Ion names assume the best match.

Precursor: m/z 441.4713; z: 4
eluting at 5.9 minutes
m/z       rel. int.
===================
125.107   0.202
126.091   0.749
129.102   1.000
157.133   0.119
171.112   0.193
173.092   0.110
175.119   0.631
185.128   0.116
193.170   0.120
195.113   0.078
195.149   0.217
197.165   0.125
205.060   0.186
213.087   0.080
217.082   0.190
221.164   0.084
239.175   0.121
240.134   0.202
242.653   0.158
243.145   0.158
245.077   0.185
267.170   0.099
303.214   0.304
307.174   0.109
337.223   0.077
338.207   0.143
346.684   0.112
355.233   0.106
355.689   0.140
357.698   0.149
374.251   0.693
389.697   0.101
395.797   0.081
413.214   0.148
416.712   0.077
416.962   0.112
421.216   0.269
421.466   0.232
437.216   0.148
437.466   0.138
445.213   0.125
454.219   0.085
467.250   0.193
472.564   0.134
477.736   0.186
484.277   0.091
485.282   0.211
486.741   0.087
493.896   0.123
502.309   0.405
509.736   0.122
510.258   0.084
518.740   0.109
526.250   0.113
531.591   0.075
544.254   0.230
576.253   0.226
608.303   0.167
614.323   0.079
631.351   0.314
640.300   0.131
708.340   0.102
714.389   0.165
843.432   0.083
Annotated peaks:
| m/z | ion |
|---|---|
| 175.119 | y1 |
| 303.214 | y2 |
| 374.251 | y3 |
| 502.309 | y4 |
| 631.351 | y5 |
| 389.697 | y6^2 |
| 454.219 | y7^2 |
| 518.740 | y8^2 |
| 576.253 | y9^2 |
| 640.300 | y10^2 |
| 493.896 | y12^3 |
| 531.591 | y13^3 |
| 171.112 | b1 |
| 355.233 | b3 |
| 484.277 | b4 |
| 485.282 | y4-NH3 |
| 243.145 | y4-NH3^2 |
| 614.323 | y5-NH3 |
| 307.174 | y5-H2O^2 |
| 714.389 | y6-CH4SO |
| 357.698 | y6-CH4SO^2 |
| 843.432 | y7-CH4SO |
| 445.213 | y7-H2O^2 |
| 486.741 | y8-CH4SO^2 |
| 509.736 | y8-H2O^2 |
| 544.254 | y9-CH4SO^2 |
| 608.303 | y10-CH4SO^2 |
| 267.170 | b2-NH3 |
| 337.223 | b3-H2O |
| 338.207 | b3-NH3 |
| 467.250 | b4-NH3 |
| 355.689 | b6-NH3^2 |
| 437.216 | p-NH3^4 |
| 157.133 | LA-CO internal |
| 185.128 | LA internal |
| 217.082 | DE-CO internal |
| 245.077 | DE internal |
| 437.466 | p-NH3^4 13C |
Shortlist:
* (ac)-KLAEKDEEM(ox)EQAKR, 98%
Chemical formula: C72H123N21O28S; Theoretical neutral mass: 1761.8567 Da; Precursor mass error: -0.4 ppm; Intensity explained: 57%; Precursor neutral mass: 1761.856 Da

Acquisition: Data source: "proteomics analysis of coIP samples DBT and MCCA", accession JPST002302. The sample originates from Mus musculus. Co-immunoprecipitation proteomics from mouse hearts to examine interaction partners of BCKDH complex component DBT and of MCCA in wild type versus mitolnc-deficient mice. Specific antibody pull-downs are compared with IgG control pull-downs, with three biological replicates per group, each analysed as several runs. The proteins had been digested by trypsin. Peptides were fragmented with HCD and the spectra were recorded on Q Exactive.